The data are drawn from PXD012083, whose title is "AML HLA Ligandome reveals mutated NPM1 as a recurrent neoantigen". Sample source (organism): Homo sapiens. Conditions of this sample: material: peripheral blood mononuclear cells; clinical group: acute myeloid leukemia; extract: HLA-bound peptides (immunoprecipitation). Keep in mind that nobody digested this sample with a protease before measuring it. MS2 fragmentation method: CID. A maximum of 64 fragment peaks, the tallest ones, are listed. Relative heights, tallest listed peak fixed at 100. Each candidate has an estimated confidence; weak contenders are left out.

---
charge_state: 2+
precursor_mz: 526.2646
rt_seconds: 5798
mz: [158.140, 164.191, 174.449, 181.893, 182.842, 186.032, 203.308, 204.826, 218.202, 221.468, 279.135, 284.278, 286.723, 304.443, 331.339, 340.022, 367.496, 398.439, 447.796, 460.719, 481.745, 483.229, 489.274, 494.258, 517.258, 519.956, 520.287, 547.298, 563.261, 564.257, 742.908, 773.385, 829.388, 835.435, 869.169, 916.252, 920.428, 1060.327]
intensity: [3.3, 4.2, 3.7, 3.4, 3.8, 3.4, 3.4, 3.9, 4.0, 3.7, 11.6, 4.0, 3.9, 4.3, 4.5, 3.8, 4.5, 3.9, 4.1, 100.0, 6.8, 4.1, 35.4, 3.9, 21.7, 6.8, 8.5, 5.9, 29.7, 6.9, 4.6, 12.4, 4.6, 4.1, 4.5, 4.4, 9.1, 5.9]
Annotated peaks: 460.719 -> b7^2+, 489.274 -> y4, 563.261 -> b4, 517.258 -> precursor-H2O^2+, 773.385 -> b6, 279.135 -> y2, 920.428 -> b7
Top candidate: NRYEPLM[+15.9949]L
Probability: 0.85
Bonds covered: 3 of 7 | Protein match: Intermembrane lipid transfer protein VPS13D (VPS13D, Q5THJ4) | Position in protein: 3693-3700 | Measured neutral mass: 1050.515 Da